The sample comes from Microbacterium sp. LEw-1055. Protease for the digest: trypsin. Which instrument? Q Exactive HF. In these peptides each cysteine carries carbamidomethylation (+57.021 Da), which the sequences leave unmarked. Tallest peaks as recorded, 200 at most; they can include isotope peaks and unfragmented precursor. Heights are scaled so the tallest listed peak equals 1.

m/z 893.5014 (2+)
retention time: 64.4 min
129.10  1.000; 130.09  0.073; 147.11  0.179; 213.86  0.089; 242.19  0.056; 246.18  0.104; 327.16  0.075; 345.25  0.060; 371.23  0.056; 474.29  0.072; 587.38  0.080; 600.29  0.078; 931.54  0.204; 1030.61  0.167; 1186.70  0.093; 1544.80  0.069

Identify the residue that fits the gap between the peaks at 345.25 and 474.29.
It works out to 129.04, which fits glutamate (E) (residue mass 129.04).

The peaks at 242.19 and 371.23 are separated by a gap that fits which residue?
Measured gap 129.04 versus residue mass 129.04: a match to glutamate (E).

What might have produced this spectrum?
IKENDGVVTGSVIEVVK
Estimated confidence: almost certain

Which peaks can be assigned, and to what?
129.10	y1-H2O
130.09	y1-NH3
147.11	y1
242.19	b2
246.18	y2
345.25	y3
371.23	b3
474.29	y4
587.38	y5
600.29	b5
931.54	y9
1030.61	y10
1186.70	y12
1544.80	y15

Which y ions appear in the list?
y1, y2, y3, y4, y5, y9, y10, y12 and y15.

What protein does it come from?
Small ribosomal subunit protein bS1 (rpsA, A0A147FBD4, Microbacterium testaceum), residues 121 to 137; number of other genes with the same peptide: 1.

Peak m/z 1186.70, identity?
Assignment for m/z 1186.70: y12, i.e. the last 12 residues (GVVTGSVIEVVK), charge 1+.

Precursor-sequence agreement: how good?
Compared with the calculated m/z (893.5015), the error amounts to -0.1 ppm.